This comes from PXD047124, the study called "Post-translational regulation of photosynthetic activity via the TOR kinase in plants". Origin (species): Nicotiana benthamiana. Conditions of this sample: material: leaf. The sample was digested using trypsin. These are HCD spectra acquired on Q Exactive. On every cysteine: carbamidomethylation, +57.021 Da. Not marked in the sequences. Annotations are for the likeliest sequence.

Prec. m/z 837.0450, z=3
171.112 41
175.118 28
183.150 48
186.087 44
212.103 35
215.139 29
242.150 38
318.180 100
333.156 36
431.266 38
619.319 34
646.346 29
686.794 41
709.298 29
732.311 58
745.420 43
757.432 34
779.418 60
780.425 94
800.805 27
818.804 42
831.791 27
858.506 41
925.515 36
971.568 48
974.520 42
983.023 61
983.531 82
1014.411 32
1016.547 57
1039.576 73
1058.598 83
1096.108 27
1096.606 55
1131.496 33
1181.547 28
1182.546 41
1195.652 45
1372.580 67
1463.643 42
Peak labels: 186.087 b2 | 333.156 b3 | 686.794 y13(2+) | 709.298 y7 | 1014.411 y10 | 1372.580 y13
Plausible peptides:
- ANFLEALQSYPNFGTM(ox)GSTDDSK	60%
Observed mass: 2508.113 Da
Likely also present: GLFIIDKEGVIQHSTINNLAIGR, charge 3, m/z 836.80; its peaks: 171.112 b2 | 175.118 y1 | 318.180 b3 | 431.266 b4 | 757.432 y7 | 971.568 y9 | 1058.598 y10 | 1195.652 y11